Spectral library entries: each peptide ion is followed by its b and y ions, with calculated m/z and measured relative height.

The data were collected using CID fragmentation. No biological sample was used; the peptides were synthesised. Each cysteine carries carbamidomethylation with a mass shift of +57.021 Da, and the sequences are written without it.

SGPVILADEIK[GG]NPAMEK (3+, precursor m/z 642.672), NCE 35
341.1819	11	b4
454.2660	19	b5
466.2369	19	y7²⁺
522.7789	4	y8²⁺
567.3501	11	b6
575.2858	22	y5
587.3002	7	y9²⁺
619.3430	7	b11²⁺
676.3644	4	b12²⁺
680.3323	26	y11²⁺
689.3287	26	y6
736.8743	100	y12²⁺
793.4163	52	y13²⁺
842.9506	15	y14²⁺
882.4567	4	b9
890.4509	7	b16²⁺
891.4769	19	y15²⁺
931.4666	7	y7
995.5408	4	b10

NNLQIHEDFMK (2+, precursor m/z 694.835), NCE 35
229.0931	19	b2
278.1533	6	y2
342.1772	60	b3
425.2217	38	y3
460.2207	2	y7²⁺
470.2358	13	b4
524.2501	6	y8²⁺
540.2487	19	y4
556.2620	8	b9²⁺
580.7921	63	y9²⁺
583.3198	21	b5
621.7822	8	b10²⁺
637.8135	35	y10²⁺
669.2913	52	y5
720.3787	25	b6
806.3502	100	y6
849.4213	17	b7
919.4342	83	y7
964.4483	44	b8
1047.4928	87	y8
1111.5167	15	b9
1160.5769	35	y9
1242.5571	29	b10

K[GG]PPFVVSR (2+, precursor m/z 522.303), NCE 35
175.1190	4	y1
262.1510	8	y2
304.1818	1	y5²⁺
340.1979	36	b2
342.1974	3	b5²⁺
352.7081	5	y6²⁺
361.2194	9	y3
401.2345	43	y7²⁺
435.2476	1	b7²⁺
437.2507	6	b3
460.2878	11	y4
584.3191	7	b4
607.3562	5	y5
683.3875	8	b5
704.4090	100	y6
782.4559	9	b6
801.4617	33	y7
869.4880	3	b7

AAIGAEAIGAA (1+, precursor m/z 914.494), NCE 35
513.2667	5	b6
531.2773	16	y6
584.3038	32	b7
659.3359	2	y8
697.3879	59	b8
754.4094	28	b9
772.4199	4	y9
825.4465	100	b10

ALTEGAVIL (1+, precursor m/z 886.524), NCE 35
472.2402	2	b5
543.2773	10	b6
601.3555	4	y6
642.3457	68	b7
702.4033	5	y7
755.4298	100	b8
815.4873	3	y8

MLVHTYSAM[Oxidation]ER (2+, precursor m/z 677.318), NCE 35
245.1318	8	b2
344.2002	5	b3
451.1969	5	y3
452.2233	3	b8²⁺
481.2592	26	b4
505.7216	100	y8²⁺
522.2341	5	y4
525.7410	2	b9²⁺
555.2559	41	y9²⁺
582.3068	30	b5
609.2661	30	y5
611.7979	8	y10²⁺
745.3702	15	b6
772.3294	61	y6
832.4022	5	b7
873.3771	85	y7
903.4393	5	b8
1010.4360	41	y8
1050.4747	3	b9
1109.5044	11	y9
1179.5173	7	b10

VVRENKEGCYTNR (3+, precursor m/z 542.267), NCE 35
175.1190	20	y1
199.1441	11	b2
277.1401	2	y4²⁺
289.1619	9	y2
355.2452	16	b3
357.1554	13	y5²⁺
363.7165	19	b6²⁺
385.6661	7	y6²⁺
390.2096	50	y3
428.2378	54	b7²⁺
450.1874	15	y7²⁺
456.7485	13	b8²⁺
484.2878	14	b4
514.2349	12	y8²⁺
536.7639	3	b9²⁺
553.2729	97	y4
571.2564	8	y9²⁺
598.3307	4	b5
618.2955	13	b10²⁺
668.8193	4	b11²⁺
713.3035	100	y5
725.8408	7	b12²⁺
726.4257	20	b6
763.3624	29	y12²⁺
770.3250	67	y6
855.4683	18	b7
899.3676	16	y7
912.4897	7	b8

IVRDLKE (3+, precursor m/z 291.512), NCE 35
148.0604	3	y1
185.1341	8	b3²⁺
213.1598	17	b2
242.6475	4	b4²⁺
252.6368	1	y4²⁺
276.1554	2	y2
330.6874	35	y5²⁺
380.2216	100	y6²⁺
389.2395	5	y3
484.2878	2	b4

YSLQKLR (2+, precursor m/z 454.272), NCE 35
175.1190	16	y1
251.1026	19	b2
272.6819	2	y4²⁺
288.2030	27	y2
329.2239	69	y5²⁺
364.1867	13	b3
372.7400	100	y6²⁺
416.2980	52	y3
492.2453	8	b4
544.3566	70	y4
620.3402	3	b5
657.4406	67	y5
733.4243	13	b6
744.4727	23	y6

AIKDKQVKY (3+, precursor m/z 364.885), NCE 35
157.1153	27	b3²⁺
182.0812	7	y1
185.1284	8	b2
269.1552	5	y4²⁺
278.6763	2	b5²⁺
310.1761	5	y2
333.2027	11	y5²⁺
342.7056	2	b6²⁺
390.7162	6	y6²⁺
409.2445	6	y3
428.2504	8	b4
454.7636	100	y7²⁺
456.2873	13	b8²⁺
511.3057	19	y8²⁺
537.3031	3	y4
556.3453	9	b5
780.4250	2	y6
783.4723	2	b7

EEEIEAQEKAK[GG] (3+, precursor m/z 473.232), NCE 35
230.6475	2	y3²⁺
259.0925	2	b2
261.1557	4	y1
295.1689	3	y4²⁺
332.1928	11	y2
359.1981	16	y5²⁺
388.1351	4	b3
394.7167	68	y6²⁺
459.2380	100	y7²⁺
460.2878	42	y3
501.2191	2	b4
515.7800	36	y8²⁺
579.2697	3	b10²⁺
580.3013	23	y9²⁺
589.3304	11	y4
630.2617	6	b5
644.8226	5	y10²⁺
788.4261	1	y6

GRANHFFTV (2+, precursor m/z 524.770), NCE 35
219.1339	13	y2
268.6380	5	b5²⁺
342.1722	49	b6²⁺
366.2024	6	y3
399.2099	4	b4
415.7065	100	b7²⁺
466.2303	58	b8²⁺
496.2591	2	y8²⁺
513.2708	1	y4
536.2688	33	b5
650.3297	2	y5
683.3372	42	b6
830.4056	23	b7